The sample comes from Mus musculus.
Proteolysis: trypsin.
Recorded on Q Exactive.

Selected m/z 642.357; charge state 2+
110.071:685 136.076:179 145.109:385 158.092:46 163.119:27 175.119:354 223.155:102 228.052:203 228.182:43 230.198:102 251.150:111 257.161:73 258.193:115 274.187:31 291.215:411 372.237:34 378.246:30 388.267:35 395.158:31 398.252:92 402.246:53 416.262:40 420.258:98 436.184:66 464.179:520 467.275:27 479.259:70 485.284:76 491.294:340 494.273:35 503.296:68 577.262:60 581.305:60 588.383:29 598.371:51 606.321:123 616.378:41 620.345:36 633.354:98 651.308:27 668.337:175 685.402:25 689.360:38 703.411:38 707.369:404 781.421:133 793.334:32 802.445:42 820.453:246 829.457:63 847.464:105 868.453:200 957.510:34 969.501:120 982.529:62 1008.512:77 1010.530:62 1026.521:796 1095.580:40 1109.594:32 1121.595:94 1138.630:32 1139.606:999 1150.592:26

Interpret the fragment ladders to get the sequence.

The neutral mass of the precursor (m/z 642.357, 2+) is 1282.699 Da.

y series (read from the C-terminus; start 19.018, water plus a proton):
y1 175.119: +156.101 = R
y2 274.187: +99.068 = V
y4 494.273: +220.086 = maybe G + Y; order not shown
y5 581.305: +87.032 = S
y6 668.337: +87.032 = S
y7 781.421: +113.084 = L/I
y8 868.453: +87.032 = S
y9 969.501: +101.048 = T
y10 1026.521: +57.020 = G
Delta mass, final y ion to intact peptide (MH+): 257.19 = L/I with the terminal +144.10

From the N-terminus, the b series, with one proton (1.007) as its origin:
b1 258.193: +257.186 = L/I with the terminal +144.10
b3 416.262: +158.069 = maybe A + S, or G + T; order not shown
b4 503.296: +87.034 = S
b5 616.378: +113.082 = L/I
b6 703.411: +87.033 = S
b8 847.464: +144.053 = maybe G + S; order not shown
b9 1010.530: +163.066 = Y
b10 1109.594: +99.064 = V
Interval from the last b ion to the full peptide (MH+ less H2O): 156.10 = R

Between the cleavages of b 847.464 and y 494.273, by the precursor mass: 57.02 = G

For the matched peptide, (+144.10)-LGTSLSSGYVR, the calculated mass is 1282.700 Da. The mass differences alone cannot distinguish L from I.

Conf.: 99%
Identified fragments:
1026.521  y10
145.109  whole tag
175.119  y1
868.453  y8
136.076  immonium Y
668.337  y6
781.421  y7
969.501  y9
258.193  b1
847.464  b8
230.198  a1
633.354  precursor-H2O(2+)
398.252  b3-H2O
1008.512  y10-H2O
485.284  b4-H2O
257.161  y2-NH3
503.296  b4
829.457  b8-H2O
1010.530  b9
982.529  a9
581.305  y5
598.371  b5-H2O
158.092  y1-NH3
616.378  b5
416.262  b3
703.411  b6
388.267  a3
494.273  y4
1109.594  b10
274.187  y2
395.158  int(SSGY)
588.383  a5
651.308  y6-NH3
685.402  b6-H2O